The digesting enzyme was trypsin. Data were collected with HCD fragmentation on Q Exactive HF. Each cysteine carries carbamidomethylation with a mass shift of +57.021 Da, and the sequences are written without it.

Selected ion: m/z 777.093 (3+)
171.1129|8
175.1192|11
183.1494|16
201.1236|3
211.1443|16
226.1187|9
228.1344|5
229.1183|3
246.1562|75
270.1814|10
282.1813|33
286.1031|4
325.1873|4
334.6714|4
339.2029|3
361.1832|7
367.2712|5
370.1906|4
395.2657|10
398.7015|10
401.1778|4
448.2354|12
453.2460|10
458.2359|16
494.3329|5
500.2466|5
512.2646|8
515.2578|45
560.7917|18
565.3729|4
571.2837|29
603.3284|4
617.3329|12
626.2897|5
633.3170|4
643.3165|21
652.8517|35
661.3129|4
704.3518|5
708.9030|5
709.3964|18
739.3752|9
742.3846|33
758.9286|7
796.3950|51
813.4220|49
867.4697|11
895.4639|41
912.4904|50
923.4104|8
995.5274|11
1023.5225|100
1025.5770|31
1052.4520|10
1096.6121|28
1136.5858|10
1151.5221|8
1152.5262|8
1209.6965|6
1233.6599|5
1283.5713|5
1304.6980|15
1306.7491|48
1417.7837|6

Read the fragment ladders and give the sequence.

The neutral mass calculated from the precursor m/z 777.093 and charge 3+ is 2328.257 Da.

y series, read from the C-terminus, beginning at water plus a proton (19.018):
y1 175.1192: +156.1014 = R
y2 246.1562: +71.0370 = A
y3 361.1832: +115.0270 = a mass that would fit D
y4 458.2359: +97.0527 = P
y5 515.2578: +57.0219 = G
y6 643.3165: +128.0587 = Q
y7 742.3846: +99.0681 = V
y8 813.4220: +71.0374 = A
y9 912.4904: +99.0684 = V
y10 1025.5770: +113.0866 = L/I
y11 1096.6121: +71.0351 = A
y12 1209.6965: +113.0844 = L/I
y13 1306.7491: +97.0526 = P
Gap from the last y ion to MH+: 1022.52 = a gap, not read here

Start at 1.007 (a proton) and follow the b series from the N-terminus:
b(n) 401.1778: +400.1705 = a gap, not read here
b(n) 500.2466: +99.0688 = V
b(n) 571.2837: +71.0371 = A
b(n) 739.3752: +168.0915 = maybe A + P; order not shown
b(n) 796.3950: +57.0198 = G
b(n) 895.4639: +99.0689 = V
b(n) 1023.5225: +128.0586 = Q
b(n) 1233.6599: +210.1374 = maybe L/I + P; order not shown
b(n) 1304.6980: +71.0381 = A
b(n) 1417.7837: +113.0857 = L/I

The steps fix (400.1705 Da)VA(168.0915 Da)GVQPLALVAVQGP(115.0270 Da)AR, where a mass stands for residues that they leave open. Read L as L or I.

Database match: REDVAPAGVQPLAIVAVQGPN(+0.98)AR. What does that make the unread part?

- RED: calculated 400.171, observed 400.1705
- PA: calculated 168.090, observed 168.0915
- N(+0.98): calculated 115.027, observed 115.0270
Calculated mass 2328.255 Da; observed 2328.257 Da.

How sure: 99%
Marked peaks: int(VA) 171.1129, y1 175.1192, int(PL-CO) 183.1494, int(PL) 211.1443, int(QP) 226.1187, int(VQ) 228.1344, y2 246.1562, int(VAV) 270.1814, int(PLA) 282.1813, int(VQP) 325.1873, b6 2+ 334.6714, int(QPL) 339.2029, y3 361.1832, b7 2+ 370.1906, int(PLAI) 395.2657, b8 2+ 398.7015, b3 401.1778, b9 2+ 448.2354, int(PAGVQ) 453.2460, y4 458.2359, int(PLAIV) 494.3329, b4 500.2466, b10 2+ 512.2646, y5 515.2578, b11 2+ 560.7917, int(PLAIVA) 565.3729, b5 571.2837, b12 2+ 617.3329, y6-NH3 626.2897, y6 643.3165, b13 2+ 652.8517, b14 2+ 709.3964, b7 739.3752, y7 742.3846, b15 2+ 758.9286, b8 796.3950, y8 813.4220, a9 867.4697, b9 895.4639, y9 912.4904, a10 995.5274, b10 1023.5225, y10 1025.5770, y11 1096.6121, y12 1209.6965, b12 1233.6599, b13 1304.6980, y13 1306.7491, b14 1417.7837